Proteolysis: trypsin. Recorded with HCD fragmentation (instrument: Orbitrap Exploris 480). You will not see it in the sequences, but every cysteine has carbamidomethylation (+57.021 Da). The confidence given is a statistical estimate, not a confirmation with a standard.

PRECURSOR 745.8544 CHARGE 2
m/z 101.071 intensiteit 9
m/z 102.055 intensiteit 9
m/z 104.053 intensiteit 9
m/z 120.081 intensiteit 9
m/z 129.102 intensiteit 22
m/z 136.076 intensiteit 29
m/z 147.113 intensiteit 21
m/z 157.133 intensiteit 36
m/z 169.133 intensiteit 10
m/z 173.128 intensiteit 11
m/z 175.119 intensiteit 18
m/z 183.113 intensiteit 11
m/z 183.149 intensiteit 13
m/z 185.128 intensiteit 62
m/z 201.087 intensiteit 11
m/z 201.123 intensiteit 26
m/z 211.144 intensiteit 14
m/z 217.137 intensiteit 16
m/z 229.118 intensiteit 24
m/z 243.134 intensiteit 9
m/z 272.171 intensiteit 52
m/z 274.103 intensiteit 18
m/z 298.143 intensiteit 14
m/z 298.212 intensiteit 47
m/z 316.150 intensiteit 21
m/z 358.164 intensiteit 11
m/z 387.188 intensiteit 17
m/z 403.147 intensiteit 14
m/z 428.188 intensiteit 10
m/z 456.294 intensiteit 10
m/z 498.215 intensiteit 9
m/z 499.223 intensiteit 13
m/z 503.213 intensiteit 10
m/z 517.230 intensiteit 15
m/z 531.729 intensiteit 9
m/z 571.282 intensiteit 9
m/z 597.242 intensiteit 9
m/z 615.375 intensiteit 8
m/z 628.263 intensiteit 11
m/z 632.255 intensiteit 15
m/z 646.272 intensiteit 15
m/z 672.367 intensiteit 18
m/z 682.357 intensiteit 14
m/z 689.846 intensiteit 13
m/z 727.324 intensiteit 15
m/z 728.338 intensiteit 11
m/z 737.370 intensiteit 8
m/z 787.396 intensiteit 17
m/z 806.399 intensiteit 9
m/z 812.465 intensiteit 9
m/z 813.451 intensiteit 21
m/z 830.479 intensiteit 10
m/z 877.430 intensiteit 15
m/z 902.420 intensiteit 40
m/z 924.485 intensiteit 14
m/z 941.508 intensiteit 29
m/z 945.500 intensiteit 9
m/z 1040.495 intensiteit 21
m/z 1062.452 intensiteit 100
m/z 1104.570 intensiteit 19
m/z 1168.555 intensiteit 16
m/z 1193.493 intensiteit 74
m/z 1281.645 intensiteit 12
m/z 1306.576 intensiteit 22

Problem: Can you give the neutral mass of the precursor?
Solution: The neutral mass is 1489.694 Da, from (m/z − 1.00728) × 2.

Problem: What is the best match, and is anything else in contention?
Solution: ALLMCDDSEAIPR - secure

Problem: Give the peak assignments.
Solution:
175.12,y1
272.17,y2
456.29,y4
672.37,y6
787.40,y7
902.42,y8
1062.45,y9
531.73,y9 2+
1193.49,y10
1306.58,y11
185.13,b2
298.21,b3
157.13,a2
183.15,internal IP-CO
201.09,internal EA
211.14,internal IP
403.15,internal DSEA
102.06,imm(E)
104.05,imm(M)

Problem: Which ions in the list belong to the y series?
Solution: y1, y2, y4, y6, y7, y8, y9, y10 and y11.